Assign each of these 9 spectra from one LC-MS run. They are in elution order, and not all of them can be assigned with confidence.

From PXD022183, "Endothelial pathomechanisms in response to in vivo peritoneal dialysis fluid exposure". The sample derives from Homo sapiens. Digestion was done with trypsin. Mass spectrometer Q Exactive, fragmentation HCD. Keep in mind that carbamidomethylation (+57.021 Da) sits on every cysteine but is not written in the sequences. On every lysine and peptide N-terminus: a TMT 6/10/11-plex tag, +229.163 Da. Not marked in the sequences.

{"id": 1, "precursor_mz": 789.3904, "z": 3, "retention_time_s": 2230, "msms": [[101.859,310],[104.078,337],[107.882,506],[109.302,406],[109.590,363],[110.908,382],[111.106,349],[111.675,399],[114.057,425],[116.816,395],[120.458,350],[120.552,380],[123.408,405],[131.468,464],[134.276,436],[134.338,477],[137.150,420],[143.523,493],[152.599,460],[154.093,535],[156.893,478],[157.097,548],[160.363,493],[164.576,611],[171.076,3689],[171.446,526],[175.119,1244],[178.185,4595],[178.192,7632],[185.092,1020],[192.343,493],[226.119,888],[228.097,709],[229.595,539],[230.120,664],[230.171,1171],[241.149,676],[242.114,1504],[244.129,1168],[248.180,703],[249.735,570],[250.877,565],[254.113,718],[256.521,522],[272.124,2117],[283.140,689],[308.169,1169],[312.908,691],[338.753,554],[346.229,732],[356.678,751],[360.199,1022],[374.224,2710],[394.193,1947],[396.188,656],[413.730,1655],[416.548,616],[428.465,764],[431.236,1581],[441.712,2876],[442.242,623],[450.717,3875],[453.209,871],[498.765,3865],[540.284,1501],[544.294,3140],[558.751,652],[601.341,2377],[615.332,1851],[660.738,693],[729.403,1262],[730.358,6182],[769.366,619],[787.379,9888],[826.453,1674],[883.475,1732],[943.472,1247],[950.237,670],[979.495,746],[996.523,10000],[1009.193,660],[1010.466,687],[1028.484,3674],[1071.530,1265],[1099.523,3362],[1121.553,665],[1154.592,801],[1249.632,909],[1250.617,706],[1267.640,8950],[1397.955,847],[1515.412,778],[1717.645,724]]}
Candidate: GSP[Oxidation]GADGP[Oxidation]AGAP[Oxidation]GTP[Oxidation]GPQGIAGQR
ID confidence: 0.75
Observed mass: 2365.149 Da
Ions assigned: 157.097 [internal-P[Oxidation]A-CO]; 171.076 [internal-P[Oxidation]G]; 175.119 [y1]; 185.092 [internal-P[Oxidation]A]; 226.119 [internal-PQ]; 230.171 [intact tag]; 242.114 [internal-P[Oxidation]GA]; 254.113 [internal-P[Oxidation]GT-H2O]; 272.124 [internal-P[Oxidation]GT]; 283.140 [internal-GPQ]; 346.229 [a2]; 360.199 [y3]; 374.224 [b2]; 396.188 [internal-P[Oxidation]GPQ]; 413.730 [y8++]; 431.236 [y4]; 442.242 [y9++]; 453.209 [internal-P[Oxidation]GPQG]; 498.765 [y10++]; 540.284 [y11-H2O++]; 544.294 [b4]; 601.341 [y6]; 615.332 [b5]; 729.403 [y7]; 730.358 [b6]; 769.366 [b7-H2O]; 787.379 [b7]; 826.453 [y8]; 883.475 [y9]; 979.495 [y10-NH3]; 996.523 [y10]; 1010.466 [b10-H2O]; 1028.484 [b10]; 1071.530 [a11]; 1099.523 [b11]; 1154.592 [y12]; 1249.632 [y13-H2O]; 1250.617 [y13-NH3]; 1267.640 [y13]

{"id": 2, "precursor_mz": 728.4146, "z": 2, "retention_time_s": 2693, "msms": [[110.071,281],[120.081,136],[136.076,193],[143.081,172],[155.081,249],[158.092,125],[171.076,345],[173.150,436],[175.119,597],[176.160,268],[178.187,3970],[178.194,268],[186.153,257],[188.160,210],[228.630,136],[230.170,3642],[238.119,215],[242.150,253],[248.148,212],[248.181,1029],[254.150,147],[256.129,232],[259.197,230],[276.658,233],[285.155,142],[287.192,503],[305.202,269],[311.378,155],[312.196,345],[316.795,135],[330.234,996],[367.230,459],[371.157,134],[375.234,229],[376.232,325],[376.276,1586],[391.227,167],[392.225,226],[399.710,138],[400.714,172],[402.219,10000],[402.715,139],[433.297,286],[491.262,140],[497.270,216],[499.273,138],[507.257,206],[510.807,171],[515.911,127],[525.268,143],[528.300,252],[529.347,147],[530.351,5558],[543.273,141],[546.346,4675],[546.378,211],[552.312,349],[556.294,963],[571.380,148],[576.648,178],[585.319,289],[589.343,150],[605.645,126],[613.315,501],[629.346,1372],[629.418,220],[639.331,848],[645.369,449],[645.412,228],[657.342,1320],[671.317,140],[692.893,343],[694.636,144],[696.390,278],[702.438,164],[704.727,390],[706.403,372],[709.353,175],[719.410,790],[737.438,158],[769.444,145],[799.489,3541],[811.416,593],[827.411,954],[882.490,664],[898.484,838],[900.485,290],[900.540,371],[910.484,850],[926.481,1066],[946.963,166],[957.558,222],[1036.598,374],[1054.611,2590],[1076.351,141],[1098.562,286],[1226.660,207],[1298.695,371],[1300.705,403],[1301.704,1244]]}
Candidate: GDPGTPGVP[Oxidation]GK
ID confidence: 0.65
Close rivals: GDPGTP[Oxidation]GVPGK - 0.05
Same sequence; the site is what is uncertain.
Observed mass: 1454.815 Da
Ions assigned (top candidate): 143.081 [internal-P[Oxidation]G-CO]; 155.081 [internal-PG]; 171.076 [internal-P[Oxidation]G]; 230.170 [intact tag]; 238.119 [internal-PGT-H2O]; 254.150 [internal-PGV]; 256.129 [internal-PGT]; 259.197 [a1]; 287.192 [b1]; 371.157 [internal-DPGT]; 376.276 [y1]; 402.219 [b2]; 433.297 [y2]; 499.273 [b3]; 528.300 [a4]; 546.346 [y3]; 556.294 [b4]; 585.319 [y10++]; 629.346 [a5]; 639.331 [b5-H2O]; 645.412 [y4]; 657.342 [b5]; 702.438 [y5]; 719.410 [precursor-H2O++]; 799.489 [y6]; 811.416 [b7]; 882.490 [a8]; 900.540 [y7]; 910.484 [b8]; 957.558 [y8]; 1036.598 [y9-H2O]; 1054.611 [y9]

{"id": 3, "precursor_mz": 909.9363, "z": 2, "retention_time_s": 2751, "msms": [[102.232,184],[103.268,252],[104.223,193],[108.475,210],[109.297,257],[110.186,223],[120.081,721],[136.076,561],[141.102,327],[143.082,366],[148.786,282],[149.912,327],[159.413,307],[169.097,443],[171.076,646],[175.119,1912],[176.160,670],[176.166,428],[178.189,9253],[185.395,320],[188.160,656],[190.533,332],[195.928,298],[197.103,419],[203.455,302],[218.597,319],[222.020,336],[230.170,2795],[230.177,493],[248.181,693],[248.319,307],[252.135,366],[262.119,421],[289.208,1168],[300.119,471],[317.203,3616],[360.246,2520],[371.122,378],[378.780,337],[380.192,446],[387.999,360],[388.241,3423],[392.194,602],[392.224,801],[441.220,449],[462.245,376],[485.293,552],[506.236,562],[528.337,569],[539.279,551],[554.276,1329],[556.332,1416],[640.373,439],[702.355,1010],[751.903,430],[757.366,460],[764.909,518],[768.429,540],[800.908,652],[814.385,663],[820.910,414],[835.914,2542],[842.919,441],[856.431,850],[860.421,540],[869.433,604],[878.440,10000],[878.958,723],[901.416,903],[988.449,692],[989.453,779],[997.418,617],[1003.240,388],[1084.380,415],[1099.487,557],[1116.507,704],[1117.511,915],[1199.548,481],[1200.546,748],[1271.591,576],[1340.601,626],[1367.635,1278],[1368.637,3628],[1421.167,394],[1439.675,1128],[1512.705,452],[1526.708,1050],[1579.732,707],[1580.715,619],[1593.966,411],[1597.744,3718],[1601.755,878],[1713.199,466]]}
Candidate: SAPAM[Oxidation]QSSGSFNYAR
ID confidence: 0.99
Modified residues: oxidation on M5
Elemental formula: C74[13C]4H120N21[15N]O26S
Calculated mass: 1817.8569 Da
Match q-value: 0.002
From protein: Palladin (PALLD, Q8WX93)
Observed mass: 1817.858 Da
Ions assigned: 120.081 [imm. F]; 136.076 [imm. Y]; 175.119 [y1]; 230.170 [intact tag]; 289.208 [a1]; 317.203 [b1]; 360.246 [a2]; 388.241 [b2]; 392.194 [y3-NH3]; 485.293 [b3]; 506.236 [y4-NH3]; 528.337 [a4]; 556.332 [b4]; 757.366 [y6]; 814.385 [y7]; 901.416 [y8]; 988.449 [y9]; 989.453 [y9 iso1]; 1099.487 [y10-NH3]; 1116.507 [y10]; 1117.511 [y10 iso1]; 1199.548 [y11-CH4SO]; 1367.635 [y13-CH4SO]

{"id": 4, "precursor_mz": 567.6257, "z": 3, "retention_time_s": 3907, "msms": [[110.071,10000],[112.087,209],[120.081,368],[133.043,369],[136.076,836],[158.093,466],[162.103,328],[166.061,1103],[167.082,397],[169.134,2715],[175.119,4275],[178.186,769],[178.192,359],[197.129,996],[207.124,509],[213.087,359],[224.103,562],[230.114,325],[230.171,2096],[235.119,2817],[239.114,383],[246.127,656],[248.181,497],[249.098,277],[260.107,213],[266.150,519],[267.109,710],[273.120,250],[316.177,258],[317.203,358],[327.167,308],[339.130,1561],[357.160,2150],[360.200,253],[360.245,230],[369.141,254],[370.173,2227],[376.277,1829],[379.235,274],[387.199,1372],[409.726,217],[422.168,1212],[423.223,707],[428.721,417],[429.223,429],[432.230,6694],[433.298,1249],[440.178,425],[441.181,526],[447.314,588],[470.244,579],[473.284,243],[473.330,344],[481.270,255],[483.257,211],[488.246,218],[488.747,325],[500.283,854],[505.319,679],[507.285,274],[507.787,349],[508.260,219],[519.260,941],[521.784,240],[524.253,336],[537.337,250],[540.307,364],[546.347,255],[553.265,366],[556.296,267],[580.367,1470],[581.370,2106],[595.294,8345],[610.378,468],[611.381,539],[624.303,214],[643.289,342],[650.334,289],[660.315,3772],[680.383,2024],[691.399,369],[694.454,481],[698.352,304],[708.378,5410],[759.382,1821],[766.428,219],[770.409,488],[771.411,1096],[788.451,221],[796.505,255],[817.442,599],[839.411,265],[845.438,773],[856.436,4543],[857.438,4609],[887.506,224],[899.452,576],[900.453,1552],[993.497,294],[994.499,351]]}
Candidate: SDYIHPVCLPDR
ID confidence: 0.99
Modified residues: only the fixed ones
Elemental formula: C72[13C]4H118N19[15N]O22S
Calculated mass: 1699.8555 Da
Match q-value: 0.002
From protein: Prothrombin (F2, P00734)
Observed mass: 1699.855 Da
Ions assigned: 110.071 [imm. H]; 112.087 [imm. R-NH3]; 133.043 [imm. C(cam)]; 136.076 [imm. Y]; 158.093 [y1-NH3]; 169.134 [internal-PV-CO]; 175.119 [y1]; 197.129 [internal-PV]; 207.124 [internal-HP-CO]; 213.087 [internal-PD]; 230.171 [intact tag]; 235.119 [internal-HP]; 260.107 [internal-VC]; 273.120 [y2-NH3]; 317.203 [b1]; 357.160 [internal-PVC]; 370.173 [y3-NH3]; 387.199 [y3]; 423.223 [b5++]; 428.721 [y7++]; 429.223 [y7++ iso1]; 432.230 [b2]; 470.244 [internal-PVCL]; 483.257 [y4-NH3]; 488.246 [y8-H2O++]; 500.283 [y4]; 595.294 [b3]; 643.289 [y5-NH3]; 660.315 [y5]; 680.383 [a4]; 708.378 [b4]; 759.382 [y6]; 817.442 [a5]; 839.411 [y7-NH3]; 845.438 [b5]; 856.436 [y7]; 857.438 [y7 iso1]; 993.497 [y8]; 994.499 [y8 iso1]

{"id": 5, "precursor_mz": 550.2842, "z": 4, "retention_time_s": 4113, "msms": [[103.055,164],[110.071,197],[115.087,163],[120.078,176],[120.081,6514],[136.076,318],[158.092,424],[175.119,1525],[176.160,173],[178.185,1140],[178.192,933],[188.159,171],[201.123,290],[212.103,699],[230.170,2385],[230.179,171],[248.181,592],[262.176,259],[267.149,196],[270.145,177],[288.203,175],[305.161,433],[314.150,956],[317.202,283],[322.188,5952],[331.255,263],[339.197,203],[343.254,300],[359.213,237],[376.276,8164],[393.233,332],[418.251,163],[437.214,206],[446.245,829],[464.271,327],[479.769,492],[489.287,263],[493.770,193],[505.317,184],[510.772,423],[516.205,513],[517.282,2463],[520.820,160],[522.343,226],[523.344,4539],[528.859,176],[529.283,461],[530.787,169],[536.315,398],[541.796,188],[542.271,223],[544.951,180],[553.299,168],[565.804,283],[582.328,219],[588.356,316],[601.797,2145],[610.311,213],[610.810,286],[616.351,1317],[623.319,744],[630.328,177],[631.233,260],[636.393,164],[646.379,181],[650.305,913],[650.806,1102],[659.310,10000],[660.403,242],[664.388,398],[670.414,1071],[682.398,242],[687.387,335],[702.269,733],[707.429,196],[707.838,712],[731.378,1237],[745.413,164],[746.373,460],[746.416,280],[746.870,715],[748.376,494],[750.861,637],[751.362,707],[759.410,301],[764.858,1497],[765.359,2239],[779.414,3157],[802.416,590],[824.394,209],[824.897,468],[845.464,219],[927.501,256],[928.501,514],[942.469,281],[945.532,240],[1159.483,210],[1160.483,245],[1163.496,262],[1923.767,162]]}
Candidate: SEAVADREDDPNFFK
ID confidence: 0.99
Modified residues: only the fixed ones
Elemental formula: C91[13C]8H150N22[15N]2O32
Calculated mass: 2197.1057 Da
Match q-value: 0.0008
From protein: Glutamate dehydrogenase 1, mitochondrial (GLUD1, P00367)
Observed mass: 2197.108 Da
Ions assigned: 120.081 [imm. F]; 212.103 [internal-PN]; 230.170 [intact tag]; 262.176 [y2++]; 317.202 [b1]; 376.276 [y1]; 418.251 [a2]; 446.245 [b2]; 489.287 [a3]; 516.205 [internal-DRED]; 517.282 [b3]; 523.344 [y2]; 588.356 [a4]; 601.797 [b9++]; 616.351 [b4]; 650.305 [b10-H2O++]; 650.806 [b10-H2O++ iso1]; 659.310 [b10++]; 670.414 [y3]; 687.387 [b5]; 707.838 [b11++]; 764.858 [b12++]; 765.359 [b12++ iso1]; 802.416 [b6]

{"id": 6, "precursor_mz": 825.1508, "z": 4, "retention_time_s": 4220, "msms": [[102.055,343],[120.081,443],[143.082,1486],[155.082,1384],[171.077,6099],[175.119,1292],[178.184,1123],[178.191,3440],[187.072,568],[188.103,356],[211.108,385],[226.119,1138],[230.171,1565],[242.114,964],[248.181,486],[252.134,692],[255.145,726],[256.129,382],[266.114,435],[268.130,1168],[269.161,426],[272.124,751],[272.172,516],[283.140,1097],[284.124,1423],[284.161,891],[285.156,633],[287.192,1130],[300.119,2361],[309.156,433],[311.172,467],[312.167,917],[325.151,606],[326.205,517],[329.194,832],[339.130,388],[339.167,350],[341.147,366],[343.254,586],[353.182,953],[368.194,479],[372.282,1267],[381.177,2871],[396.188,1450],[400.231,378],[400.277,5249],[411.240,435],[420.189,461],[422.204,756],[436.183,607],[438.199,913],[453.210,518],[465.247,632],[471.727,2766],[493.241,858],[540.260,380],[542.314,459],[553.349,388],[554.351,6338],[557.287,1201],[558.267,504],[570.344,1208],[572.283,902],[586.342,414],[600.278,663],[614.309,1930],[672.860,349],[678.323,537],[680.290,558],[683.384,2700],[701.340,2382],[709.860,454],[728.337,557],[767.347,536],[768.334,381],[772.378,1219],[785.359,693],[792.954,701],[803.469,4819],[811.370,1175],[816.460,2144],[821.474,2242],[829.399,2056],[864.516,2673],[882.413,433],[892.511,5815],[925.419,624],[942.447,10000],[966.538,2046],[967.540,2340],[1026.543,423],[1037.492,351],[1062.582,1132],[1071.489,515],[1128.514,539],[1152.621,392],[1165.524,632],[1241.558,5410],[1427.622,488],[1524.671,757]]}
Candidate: GLPGPP[Oxidation]GAP[Oxidation]GPQGFQGPPGEP[Oxidation]GEP[Oxidation]GASGPMGPR
ID confidence: 0.65
Close rivals: GLP[Oxidation]GPPGAP[Oxidation]GPQGFQGPPGEP[Oxidation]GEP[Oxidation]GASGPMGPR - 0.05
Same sequence; the site is what is uncertain.
Observed mass: 3296.574 Da
Ions assigned (top candidate): 102.055 [imm. E]; 120.081 [imm. F]; 143.082 [internal-P[Oxidation]G-CO]; 155.082 [internal-PG]; 171.077 [internal-P[Oxidation]G]; 175.119 [y1]; 187.072 [internal-GE]; 211.108 [internal-PP[Oxidation]]; 226.119 [internal-PQ]; 230.171 [intact tag]; 242.114 [internal-P[Oxidation]GA]; 252.134 [internal-PGP]; 255.145 [y2-NH3]; 266.114 [internal-PGE-H2O]; 268.130 [internal-GPP[Oxidation]]; 272.172 [y2]; 283.140 [internal-GPQ]; 284.124 [internal-PGE]; 287.192 [b1]; 300.119 [internal-GEP[Oxidation]]; 309.156 [internal-GPPG]; 312.167 [y3-NH3]; 325.151 [internal-GPP[Oxidation]G]; 329.194 [y3]; 339.167 [internal-PP[Oxidation]GA]; 372.282 [a2]; 381.177 [internal-PPGE]; 396.188 [internal-P[Oxidation]GPQ]; 400.277 [b2]; 422.204 [internal-PGPP[Oxidation]G]; 453.210 [internal-P[Oxidation]GPQG]; 471.727 [y10++]; 493.241 [internal-PGPP[Oxidation]GA]; 540.260 [y5-NH3]; 554.351 [b4]; 557.287 [y5]; 558.267 [internal-PQGFQ]; 600.278 [internal-P[Oxidation]GPQGF]; 614.309 [y6]; 701.340 [y7]; 772.378 [y8]; 803.469 [b7-H2O]; 811.370 [y17++]; 821.474 [b7]; 829.399 [y9]; 864.516 [a8]; 892.511 [b8]; 925.419 [y10-NH3]; 942.447 [y10]; 1062.582 [b10]; 1071.489 [y11]; 1128.514 [y12]; 1241.558 [y13]; 1427.622 [y15]; 1524.671 [y16]

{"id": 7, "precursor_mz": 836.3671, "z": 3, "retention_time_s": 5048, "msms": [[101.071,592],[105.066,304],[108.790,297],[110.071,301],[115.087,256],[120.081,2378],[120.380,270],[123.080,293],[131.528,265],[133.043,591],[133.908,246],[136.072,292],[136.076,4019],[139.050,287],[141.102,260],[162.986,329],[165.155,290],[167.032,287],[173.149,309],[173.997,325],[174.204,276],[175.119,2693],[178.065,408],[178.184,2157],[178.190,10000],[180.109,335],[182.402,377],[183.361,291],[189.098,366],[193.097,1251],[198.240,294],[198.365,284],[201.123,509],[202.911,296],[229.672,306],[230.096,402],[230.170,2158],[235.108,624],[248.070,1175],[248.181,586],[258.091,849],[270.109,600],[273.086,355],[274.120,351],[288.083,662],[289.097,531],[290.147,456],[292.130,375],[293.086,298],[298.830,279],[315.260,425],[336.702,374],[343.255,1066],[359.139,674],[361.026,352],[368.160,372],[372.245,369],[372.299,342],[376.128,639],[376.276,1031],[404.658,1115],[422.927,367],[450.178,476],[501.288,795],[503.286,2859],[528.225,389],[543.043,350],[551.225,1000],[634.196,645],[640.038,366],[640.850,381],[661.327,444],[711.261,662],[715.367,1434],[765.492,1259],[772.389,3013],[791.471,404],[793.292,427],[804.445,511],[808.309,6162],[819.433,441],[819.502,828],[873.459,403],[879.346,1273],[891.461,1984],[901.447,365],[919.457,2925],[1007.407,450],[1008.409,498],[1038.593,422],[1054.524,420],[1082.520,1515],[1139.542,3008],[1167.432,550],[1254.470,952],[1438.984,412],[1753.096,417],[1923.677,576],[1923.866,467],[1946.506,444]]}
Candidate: LCPDGFYGLSCQAPCTCDR via the M+1 peak
ID confidence: 0.99
Modified residues: only the fixed ones
Elemental formula: C101[13C]4H161N28[15N]O34S4
Calculated mass: 2505.0748 Da
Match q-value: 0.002
From protein: Platelet endothelial aggregation receptor 1 (PEAR1, Q5VY43)
Observed mass: 2506.079 Da (M+1 peak)
Ions assigned: 101.071 [imm. Q]; 120.081 [imm. F]; 133.043 [imm. C(cam)]; 136.076 [imm. Y]; 175.119 [y1]; 201.123 [internal-LS]; 230.096 [internal-CP-CO]; 230.170 [intact tag]; 248.070 [internal-SC]; 258.091 [internal-CP]; 270.109 [internal-PDG]; 289.097 [internal-CQ]; 290.147 [y2]; 315.260 [a1]; 343.255 [b1]; 359.139 [internal-PCT]; 368.160 [internal-GFY]; 376.128 [internal-SCQ]; 404.658 [y6++]; 450.178 [y3]; 503.286 [b2]; 551.225 [y4]; 634.196 [internal-PCTCD]; 711.261 [y5]; 715.367 [b4]; 772.389 [b5]; 808.309 [y6]; 879.346 [y7]; 891.461 [a6]; 901.447 [b6-H2O]; 919.457 [b6]; 1007.407 [y8]; 1008.409 [y8 iso1]; 1054.524 [a7]; 1082.520 [b7]; 1139.542 [b8]; 1167.432 [y9]; 1254.470 [y10]

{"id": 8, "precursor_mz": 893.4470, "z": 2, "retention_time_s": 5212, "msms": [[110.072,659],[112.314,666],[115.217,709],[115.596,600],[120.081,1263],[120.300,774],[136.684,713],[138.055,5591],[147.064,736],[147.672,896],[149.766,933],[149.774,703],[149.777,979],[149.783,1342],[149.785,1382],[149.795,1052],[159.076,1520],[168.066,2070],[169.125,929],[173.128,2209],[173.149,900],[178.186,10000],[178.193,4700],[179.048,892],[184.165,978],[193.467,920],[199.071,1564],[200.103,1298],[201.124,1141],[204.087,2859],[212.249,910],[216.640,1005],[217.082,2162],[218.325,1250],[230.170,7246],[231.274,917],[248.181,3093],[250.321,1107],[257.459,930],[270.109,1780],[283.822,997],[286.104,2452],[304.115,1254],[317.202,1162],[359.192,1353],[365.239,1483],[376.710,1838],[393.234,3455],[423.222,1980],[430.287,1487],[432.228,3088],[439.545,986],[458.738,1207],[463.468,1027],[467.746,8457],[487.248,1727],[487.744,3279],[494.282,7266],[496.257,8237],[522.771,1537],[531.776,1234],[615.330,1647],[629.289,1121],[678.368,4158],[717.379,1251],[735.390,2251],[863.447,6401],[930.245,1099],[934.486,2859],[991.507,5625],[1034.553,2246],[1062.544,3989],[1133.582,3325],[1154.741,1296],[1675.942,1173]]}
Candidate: YTPSGQAGAAASESLF
ID confidence: 0.99
Modified residues: only the fixed ones
Elemental formula: C76[13C]4H121N18[15N]O27
Calculated mass: 1784.8784 Da
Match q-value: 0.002
From protein: Fructose-bisphosphate aldolase A (ALDOA, P04075)
Observed mass: 1784.879 Da
Ions assigned: 120.081 [imm. F]; 200.103 [internal-AGA]; 230.170 [intact tag]; 286.104 [internal-SES-H2O]; 304.115 [internal-SES]; 365.239 [a1]; 393.234 [b1]; 494.282 [b2]; 678.368 [b4]; 717.379 [b5-H2O]; 735.390 [b5]; 863.447 [b6]; 934.486 [b7]; 991.507 [b8]; 1034.553 [a9]; 1062.544 [b9]; 1133.582 [b10]

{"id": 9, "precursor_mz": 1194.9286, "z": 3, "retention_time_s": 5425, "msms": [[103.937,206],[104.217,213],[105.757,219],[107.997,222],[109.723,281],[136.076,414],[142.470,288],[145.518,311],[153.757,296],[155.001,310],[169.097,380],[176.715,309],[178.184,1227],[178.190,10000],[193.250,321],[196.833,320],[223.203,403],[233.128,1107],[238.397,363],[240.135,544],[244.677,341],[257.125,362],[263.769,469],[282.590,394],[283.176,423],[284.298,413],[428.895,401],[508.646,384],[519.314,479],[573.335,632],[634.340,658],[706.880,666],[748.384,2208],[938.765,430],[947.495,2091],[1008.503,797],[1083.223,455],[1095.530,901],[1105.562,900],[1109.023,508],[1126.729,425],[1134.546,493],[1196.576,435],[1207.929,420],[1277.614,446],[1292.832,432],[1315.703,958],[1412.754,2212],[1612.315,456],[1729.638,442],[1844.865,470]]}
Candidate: GPYSNPYSTPYSGPYPAAAPPLSAPNYPTISR
ID confidence: 0.90
Modified residues: only the fixed ones
Elemental formula: C163[13C]4H241N38[15N]O49
Calculated mass: 3581.7670 Da
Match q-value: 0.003
From protein: Fibulin-5 (FBLN5, Q9UBX5)
Observed mass: 3581.764 Da
Ions assigned: 136.076 [imm. Y]; 240.135 [internal-PAA]; 519.314 [a3]; 573.335 [y5]; 634.340 [b4]; 706.880 [y13++]; 748.384 [b5]; 947.495 [y8]; 1008.503 [b7]; 1095.530 [b8]; 1105.562 [y10]; 1196.576 [b9]; 1315.703 [y12]; 1412.754 [y13]